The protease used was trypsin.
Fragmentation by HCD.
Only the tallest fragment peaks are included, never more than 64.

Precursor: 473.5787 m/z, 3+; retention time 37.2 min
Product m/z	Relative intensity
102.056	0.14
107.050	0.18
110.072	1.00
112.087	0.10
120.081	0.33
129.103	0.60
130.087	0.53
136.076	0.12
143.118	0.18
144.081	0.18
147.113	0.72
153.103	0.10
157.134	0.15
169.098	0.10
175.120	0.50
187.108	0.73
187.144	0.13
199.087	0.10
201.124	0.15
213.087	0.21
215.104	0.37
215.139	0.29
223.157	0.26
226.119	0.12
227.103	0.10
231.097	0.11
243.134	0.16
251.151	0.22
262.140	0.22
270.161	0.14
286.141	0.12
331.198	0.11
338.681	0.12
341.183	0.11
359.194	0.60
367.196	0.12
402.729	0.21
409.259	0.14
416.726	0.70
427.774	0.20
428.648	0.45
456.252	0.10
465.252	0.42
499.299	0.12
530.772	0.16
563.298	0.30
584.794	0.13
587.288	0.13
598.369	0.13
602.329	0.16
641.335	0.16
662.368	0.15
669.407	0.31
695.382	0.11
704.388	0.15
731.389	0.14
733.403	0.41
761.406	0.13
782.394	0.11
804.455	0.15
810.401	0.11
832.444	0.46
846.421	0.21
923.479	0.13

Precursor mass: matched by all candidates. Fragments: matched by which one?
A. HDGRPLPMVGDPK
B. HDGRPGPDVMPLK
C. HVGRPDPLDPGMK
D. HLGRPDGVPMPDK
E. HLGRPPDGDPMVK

Option D: HLGRPDGVPMPDK. The number of matched b and y ions is 5 for A, 2 for B, 3 for C, 12 for D and 5 for E.

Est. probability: 99%
Interpreted peaks: Imm-H (110.072); Imm-R-NH3 (112.087); y1-H2O (129.103); y1-NH3 (130.087); y1 (147.113); a2 (223.157); b2 (251.151); y2 (262.140); b6++ (338.681); y3-H2O (341.183); y3 (359.194); b8++ (416.726); b9-H2O++ (456.252); b9++ (465.252); b10++ (530.772); y11++ (584.794); y5 (587.288); y12++ (641.335); a8 (804.455); b8 (832.444)